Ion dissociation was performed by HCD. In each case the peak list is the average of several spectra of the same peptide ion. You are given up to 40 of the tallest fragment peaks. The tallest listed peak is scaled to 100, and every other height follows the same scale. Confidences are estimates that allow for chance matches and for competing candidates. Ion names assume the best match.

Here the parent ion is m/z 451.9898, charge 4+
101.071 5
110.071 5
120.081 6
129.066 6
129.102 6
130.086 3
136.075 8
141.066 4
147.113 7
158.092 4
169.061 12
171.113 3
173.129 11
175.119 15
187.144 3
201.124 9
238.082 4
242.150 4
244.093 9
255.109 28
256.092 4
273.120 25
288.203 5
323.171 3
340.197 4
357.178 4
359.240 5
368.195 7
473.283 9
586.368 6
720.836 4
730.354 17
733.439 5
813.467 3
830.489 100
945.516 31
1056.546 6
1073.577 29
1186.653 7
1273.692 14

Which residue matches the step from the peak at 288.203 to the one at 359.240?
A difference of 71.037 is observed; it matches alanine (A), residue mass 71.037.

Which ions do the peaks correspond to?
830.49 is y7; 945.52 is y8; 1073.58 is y9; 255.11 is int(GQS-H2O); 273.12 is int(GQS); 175.12 is y1; 1273.69 is y11; 173.13 is int(SL-CO); 244.09 is int(QD); 473.28 is y4; 201.12 is int(SL); 1186.65 is y10; 586.37 is y5; 120.08 is imm(F); 1056.55 is y9-NH3; 101.07 is imm(Q); 359.24 is y3; 288.20 is y2; 733.44 is y6; 357.18 is int(LQD); 340.20 is b4-CH4SO; 158.09 is y1-NH3; 242.15 is int(LQ); 813.47 is y7-NH3

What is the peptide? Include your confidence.
M[+15.9949]AKGQSLQDPFLNALR (0.99)